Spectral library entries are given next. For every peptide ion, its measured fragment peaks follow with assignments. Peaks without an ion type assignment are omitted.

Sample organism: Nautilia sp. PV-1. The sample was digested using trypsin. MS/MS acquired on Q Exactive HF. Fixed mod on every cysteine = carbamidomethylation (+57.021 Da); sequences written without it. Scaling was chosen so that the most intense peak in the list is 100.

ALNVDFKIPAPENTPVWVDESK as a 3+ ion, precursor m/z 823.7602
[
120.081 (int. 13) (imm F)
129.102 (int. 58) (y1-H2O)
147.113 (int. 8) (y1)
157.134 (int. 55) (a2)
169.133 (int. 10) (int. PV-CO)
185.128 (int. 32) (b2)
186.123 (int. 22) (int. NV-CO)
197.128 (int. 9) (int. PV)
199.107 (int. 8) (int. TP)
214.118 (int. 10) (int. NV)
227.102 (int. 11) (int. PE)
228.134 (int. 8) (int. LN)
234.144 (int. 10) (y2)
276.170 (int. 9) (int. FK)
299.171 (int. 58) (b3)
329.145 (int. 12) (int. NVD)
341.146 (int. 9) (int. PEN)
383.208 (int. 8) (int. PVW)
442.191 (int. 11) (int. PENT)
478.212 (int. 11) (y4)
480.241 (int. 8) (y8 2+)
504.281 (int. 22) (int. DFKI)
513.266 (int. 8) (b5)
577.282 (int. 28) (y5)
643.307 (int. 8) (b6-NH3)
660.329 (int. 8) (b6)
691.831 (int. 9) (y12-H2O 2+)
692.323 (int. 9) (y12-NH3 2+)
700.837 (int. 13) (y12 2+)
763.361 (int. 41) (y6)
901.508 (int. 12) (b8)
959.482 (int. 100) (y8)
1069.598 (int. 8) (b10)
1174.571 (int. 11) (y10)
1568.745 (int. 37) (y14)
]
Confidence: 0.99

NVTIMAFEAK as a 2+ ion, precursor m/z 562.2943
[
102.055 (int. 2) (imm E)
120.081 (int. 9) (imm F)
129.102 (int. 8) (y1-H2O)
130.086 (int. 6) (y1-NH3)
147.113 (int. 7) (y1)
186.123 (int. 100) (a2)
187.144 (int. 10) (int. TI-CO)
191.117 (int. 1) (int. AF-CO)
197.091 (int. 2) (b2-NH3)
203.085 (int. 2) (int. MA)
214.118 (int. 24) (b2)
215.138 (int. 9) (int. TI)
218.149 (int. 16) (y2)
219.112 (int. 6) (int. AF)
245.133 (int. 2) (int. IM)
277.117 (int. 3) (int. FE)
297.155 (int. 18) (b3-H2O)
298.139 (int. 2) (b3-NH3)
315.166 (int. 7) (b3)
329.181 (int. 11) (y3-H2O)
346.179 (int. 7) (int. TIM)
347.191 (int. 8) (y3)
348.155 (int. 7) (int. AFE)
350.153 (int. 5) (int. MAF)
410.239 (int. 2) (b4-H2O)
417.214 (int. 8) (int. TIMA)
419.190 (int. 2) (int. AFEA)
479.194 (int. 5) (int. MAFE)
494.260 (int. 15) (y4)
553.291 (int. 2) (precursor-H2O 2+)
565.296 (int. 20) (y5)
696.336 (int. 24) (y6)
809.420 (int. 13) (y7)
910.468 (int. 45) (y8)
]
Confidence: 0.99